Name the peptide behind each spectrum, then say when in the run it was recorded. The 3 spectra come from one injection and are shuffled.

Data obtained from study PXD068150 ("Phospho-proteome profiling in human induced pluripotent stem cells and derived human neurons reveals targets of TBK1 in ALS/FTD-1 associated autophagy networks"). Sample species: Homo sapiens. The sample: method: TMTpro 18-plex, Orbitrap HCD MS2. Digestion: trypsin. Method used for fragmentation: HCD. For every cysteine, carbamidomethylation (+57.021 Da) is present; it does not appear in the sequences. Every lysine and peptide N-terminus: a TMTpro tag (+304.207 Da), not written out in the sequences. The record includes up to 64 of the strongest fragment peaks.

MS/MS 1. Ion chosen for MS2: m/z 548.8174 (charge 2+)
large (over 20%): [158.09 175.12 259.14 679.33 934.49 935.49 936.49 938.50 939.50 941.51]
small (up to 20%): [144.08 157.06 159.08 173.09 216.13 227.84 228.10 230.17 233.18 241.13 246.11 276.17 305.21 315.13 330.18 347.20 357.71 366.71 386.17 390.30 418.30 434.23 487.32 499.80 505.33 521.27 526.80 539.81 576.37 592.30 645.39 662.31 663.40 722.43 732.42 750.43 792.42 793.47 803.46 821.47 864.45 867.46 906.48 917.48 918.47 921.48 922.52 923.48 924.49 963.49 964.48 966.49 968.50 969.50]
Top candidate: ISASSATR, probability 0.99
Explained peaks: y1 at 175.12, y7 at 679.33, y1-NH3 at 158.09, y2-NH3 at 259.14, b1 at 418.30, b5 at 750.43, b6 at 821.47, b4 at 663.40, b3 at 576.37, b2 at 505.33, tag ion at 305.21, SAS-H2O internal at 228.10, precursor-H2O^2 at 539.81, b5-H2O at 732.42, a1 at 390.30, y6 at 592.30, y2 at 276.17, y3-NH3 at 330.18, b4-H2O at 645.39, y3 at 347.20, SAS internal at 246.11, y4 at 434.23, y5 at 521.27, b6-H2O at 803.46, a6 at 793.47, a5 at 722.43, y7-NH3 at 662.31, b7 at 922.52, b2-H2O at 487.32
tR = 84.4 min

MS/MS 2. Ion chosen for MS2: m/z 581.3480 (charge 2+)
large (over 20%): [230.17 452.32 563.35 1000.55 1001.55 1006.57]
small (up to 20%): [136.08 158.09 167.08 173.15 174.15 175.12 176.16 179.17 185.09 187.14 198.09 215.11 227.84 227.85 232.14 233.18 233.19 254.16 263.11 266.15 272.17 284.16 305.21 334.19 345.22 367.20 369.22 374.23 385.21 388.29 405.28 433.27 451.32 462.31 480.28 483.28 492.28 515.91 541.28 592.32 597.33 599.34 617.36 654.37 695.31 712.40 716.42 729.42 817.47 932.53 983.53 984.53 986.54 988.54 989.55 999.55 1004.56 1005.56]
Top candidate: QPSVTIGR, probability 0.99
Explained peaks: y7 at 729.42, y1 at 175.12, b1 at 433.27, tag ion at 305.21, y1-NH3 at 158.09, y7-NH3 at 712.40, b5 at 817.47, a1 at 405.28, b3 at 617.36, b4 at 716.42, y2-NH3 at 215.11, y3 at 345.22, y2 at 232.14, b3-H2O at 599.34
tR = 104.7 min

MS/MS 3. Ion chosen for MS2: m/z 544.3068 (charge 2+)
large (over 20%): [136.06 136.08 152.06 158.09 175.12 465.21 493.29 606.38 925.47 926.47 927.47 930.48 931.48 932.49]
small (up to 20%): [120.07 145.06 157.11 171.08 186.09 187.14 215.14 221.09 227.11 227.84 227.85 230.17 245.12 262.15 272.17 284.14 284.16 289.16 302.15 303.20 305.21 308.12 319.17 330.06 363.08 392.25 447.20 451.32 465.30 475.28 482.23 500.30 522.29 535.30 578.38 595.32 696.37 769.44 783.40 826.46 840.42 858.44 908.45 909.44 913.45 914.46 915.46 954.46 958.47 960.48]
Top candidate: STIYGSR, probability 0.99
Explained peaks: y1 at 175.12, immonium Y at 136.08, y1-NH3 at 158.09, b3 at 606.38, b2 at 493.29, y4-NH3 at 465.21, b4 at 769.44, y3-NH3 at 302.15, a3 at 578.38, b5 at 826.46, y2-NH3 at 245.12, y4 at 482.23, tag ion at 305.21, b1 at 392.25, y3 at 319.17, y6 at 696.37, precursor-H2O^2 at 535.30, y5 at 595.32, b2-H2O at 475.28, YGS internal at 308.12, y2 at 262.15, a2 at 465.30, y1-H2O at 157.11, y5-H2O^2 at 289.16
tR = 90.4 min